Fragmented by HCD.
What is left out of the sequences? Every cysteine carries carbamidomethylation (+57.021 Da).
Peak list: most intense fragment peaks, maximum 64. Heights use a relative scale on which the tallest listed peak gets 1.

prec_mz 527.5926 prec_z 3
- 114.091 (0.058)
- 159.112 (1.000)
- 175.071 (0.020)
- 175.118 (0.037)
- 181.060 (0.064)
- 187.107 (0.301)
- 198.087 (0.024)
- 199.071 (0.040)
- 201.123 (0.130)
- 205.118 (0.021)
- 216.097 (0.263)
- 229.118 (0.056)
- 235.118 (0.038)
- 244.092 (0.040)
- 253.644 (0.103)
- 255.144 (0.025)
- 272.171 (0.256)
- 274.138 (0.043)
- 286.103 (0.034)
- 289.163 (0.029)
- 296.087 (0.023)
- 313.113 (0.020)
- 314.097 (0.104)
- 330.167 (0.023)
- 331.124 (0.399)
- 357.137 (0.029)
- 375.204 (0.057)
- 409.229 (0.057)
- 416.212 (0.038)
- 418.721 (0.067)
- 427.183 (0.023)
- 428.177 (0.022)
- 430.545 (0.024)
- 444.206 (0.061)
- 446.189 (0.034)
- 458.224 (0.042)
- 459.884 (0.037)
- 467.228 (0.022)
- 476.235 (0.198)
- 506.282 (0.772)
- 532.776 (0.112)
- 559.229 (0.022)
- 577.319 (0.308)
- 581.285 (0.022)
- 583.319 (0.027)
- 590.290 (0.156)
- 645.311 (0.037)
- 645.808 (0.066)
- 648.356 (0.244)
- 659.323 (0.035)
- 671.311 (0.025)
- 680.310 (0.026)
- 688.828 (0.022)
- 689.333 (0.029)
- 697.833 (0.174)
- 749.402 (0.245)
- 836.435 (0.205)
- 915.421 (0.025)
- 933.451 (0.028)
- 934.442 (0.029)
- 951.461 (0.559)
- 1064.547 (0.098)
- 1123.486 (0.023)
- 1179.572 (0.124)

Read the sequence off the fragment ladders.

Precursor neutral mass is 1579.756 Da (m/z 527.5926, charge state 3+).

y ions read from the C-terminal end; the starting point is water plus a proton (19.018):
y1 175.118: +156.100 = R
y2 272.171: +97.053 = P
y3 409.229: +137.058 = H
y4 506.282: +97.053 = P
y5 577.319: +71.037 = A
y6 648.356: +71.037 = A
y7 749.402: +101.046 = T
y8 836.435: +87.033 = S
y9 951.461: +115.026 = perhaps D
y10 1064.547: +113.086 = L/I
y11 1179.572: +115.025 = D
Between the last y ion and the whole peptide (MH+): 401.19 = an unresolved gap

b ladder as read from the N-terminus, with a proton (1.007) as the base:
b2 187.107: +186.100 = a mass that would fit S + V
b3 274.138: +87.031 = S

b 274.138 plus y 1179.572 differs from the neutral mass plus two protons by 128.06 = Q

Together the steps give <186.100>SQDL<115.026>STAAPHPR, with each open stretch written as its mass. L is written for L/I.

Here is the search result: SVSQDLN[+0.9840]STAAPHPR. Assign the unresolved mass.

186.100 Da is SV, whose residues add up to 186.100.
115.026 Da is N[+0.9840], whose residues add up to 115.027.
Total: 1579.759 Da calculated, 1579.756 Da from the precursor.

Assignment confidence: 99%
Explained peaks:
y1	175.118
y2	272.171
y3	409.229
y3^2+	205.118
y4	506.282
y4^2+	253.644
y5	577.319
y5^2+	289.163
y6	648.356
y7	749.402
y7^2+	375.204
y8	836.435
y8^2+	418.721
y9	951.461
y9^2+	476.235
y10	1064.547
y10^2+	532.776
y11	1179.572
y11^2+	590.290
y13^2+	697.833
b2	187.107
b3	274.138
y2-NH3	255.144
y9-H2O	933.451
y9-NH3	934.442
y9-H2O^2+	467.228
y11-H2O^2+	581.285
y12-H2O^2+	645.311
y12-NH3^2+	645.808
y13-H2O^2+	688.828
a2	159.112
int SQ-H2O	198.087
int DL-CO	201.123
int SQ	216.097
int DL	229.118
int PH	235.118
int QD	244.092
int SQD-H2O	313.113
int SQD	331.124
int SQDL	444.206
y13-H2O^2+ isotope	689.333